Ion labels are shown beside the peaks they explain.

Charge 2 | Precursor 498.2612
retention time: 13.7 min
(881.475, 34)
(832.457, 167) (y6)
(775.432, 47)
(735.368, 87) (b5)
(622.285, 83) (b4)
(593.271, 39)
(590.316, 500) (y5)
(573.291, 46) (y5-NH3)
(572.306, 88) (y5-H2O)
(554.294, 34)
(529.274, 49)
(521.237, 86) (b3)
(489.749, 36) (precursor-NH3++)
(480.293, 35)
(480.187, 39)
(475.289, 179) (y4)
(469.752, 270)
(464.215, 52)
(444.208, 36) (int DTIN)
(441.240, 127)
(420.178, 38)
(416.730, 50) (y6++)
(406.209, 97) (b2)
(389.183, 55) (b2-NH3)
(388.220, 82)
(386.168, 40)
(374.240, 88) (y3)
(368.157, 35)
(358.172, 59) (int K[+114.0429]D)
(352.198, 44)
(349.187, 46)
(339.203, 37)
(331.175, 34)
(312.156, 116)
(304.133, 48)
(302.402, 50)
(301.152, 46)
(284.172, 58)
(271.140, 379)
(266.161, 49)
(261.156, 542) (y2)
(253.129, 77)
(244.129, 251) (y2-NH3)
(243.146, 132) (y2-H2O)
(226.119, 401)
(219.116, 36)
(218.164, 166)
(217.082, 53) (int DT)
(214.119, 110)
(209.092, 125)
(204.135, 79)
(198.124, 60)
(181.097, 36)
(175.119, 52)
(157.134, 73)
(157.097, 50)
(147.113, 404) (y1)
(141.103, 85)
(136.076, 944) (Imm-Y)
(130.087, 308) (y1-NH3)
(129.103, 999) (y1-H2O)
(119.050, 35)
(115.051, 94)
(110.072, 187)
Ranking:
  YK[+114.0429]DTINK (almost certain)
Mods: a diglycine remnant of ubiquitin on K2
Molecular formula: C43H70N12O15
Calculated mass: 994.5084 Da
Error: -0.5 ppm
Matched intensity: 60%
Bonds covered: 6 of 6
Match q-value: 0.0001
Protein: Rho-associated protein kinase 1 (ROCK1, Q13464)
Position in protein: 59-65
Neutral mass: 994.508 Da
Order taken from the database: none

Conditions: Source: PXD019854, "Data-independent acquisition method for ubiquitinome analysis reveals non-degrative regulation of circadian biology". This sample is of Homo sapiens origin. Lysis in SDC buffer, reduction/alkylation, trypsin/LysC digestion; basic reversed-phase fractionation into 96 fractions concatenated into pools; K-ε-GG antibody diGly enrichment; nanoLC (50 cm C18) on Q Exactive HF-X, DDA Top12 HCD for library. The proteins underwent trypsin digestion. Peptides were fragmented with HCD.